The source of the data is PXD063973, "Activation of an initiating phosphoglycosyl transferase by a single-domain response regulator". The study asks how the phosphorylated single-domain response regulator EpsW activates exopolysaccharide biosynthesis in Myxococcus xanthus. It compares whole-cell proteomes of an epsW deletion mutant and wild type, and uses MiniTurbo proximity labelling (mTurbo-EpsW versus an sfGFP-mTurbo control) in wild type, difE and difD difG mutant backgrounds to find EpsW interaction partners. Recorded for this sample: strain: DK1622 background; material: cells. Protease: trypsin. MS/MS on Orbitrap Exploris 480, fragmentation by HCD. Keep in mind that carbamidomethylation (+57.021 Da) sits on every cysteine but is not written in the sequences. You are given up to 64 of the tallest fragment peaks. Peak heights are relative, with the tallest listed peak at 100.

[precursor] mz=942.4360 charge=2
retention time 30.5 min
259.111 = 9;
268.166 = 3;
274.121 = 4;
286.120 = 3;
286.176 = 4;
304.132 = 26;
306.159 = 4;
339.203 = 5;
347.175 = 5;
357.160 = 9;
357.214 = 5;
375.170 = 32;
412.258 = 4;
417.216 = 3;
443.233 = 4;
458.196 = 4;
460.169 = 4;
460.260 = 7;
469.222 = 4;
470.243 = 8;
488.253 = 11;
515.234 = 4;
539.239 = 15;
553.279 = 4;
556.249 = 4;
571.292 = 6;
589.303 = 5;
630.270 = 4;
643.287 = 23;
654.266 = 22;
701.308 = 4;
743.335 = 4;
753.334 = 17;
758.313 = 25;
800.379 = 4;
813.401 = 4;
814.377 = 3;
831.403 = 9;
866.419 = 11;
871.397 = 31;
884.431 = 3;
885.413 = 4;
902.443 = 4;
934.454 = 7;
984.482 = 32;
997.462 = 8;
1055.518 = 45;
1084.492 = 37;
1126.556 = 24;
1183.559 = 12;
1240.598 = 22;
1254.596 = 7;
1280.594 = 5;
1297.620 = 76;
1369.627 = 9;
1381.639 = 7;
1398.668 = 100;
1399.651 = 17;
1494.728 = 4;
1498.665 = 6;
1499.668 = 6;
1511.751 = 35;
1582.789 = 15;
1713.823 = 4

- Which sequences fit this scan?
  GISQEDAVSMIVN[+0.9840]GFCR (99%)

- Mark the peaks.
  539.239 y4+, 630.270 b6+, 654.266 y5+, 701.308 b7+, 753.334 y6+, 800.379 b8+, 866.419 y7+, 997.462 y8+, 1084.492 y9+, 1183.559 y10+, 1254.596 y11+, 1369.627 y12+, 1498.665 y13+, 1499.668 y13+ iso1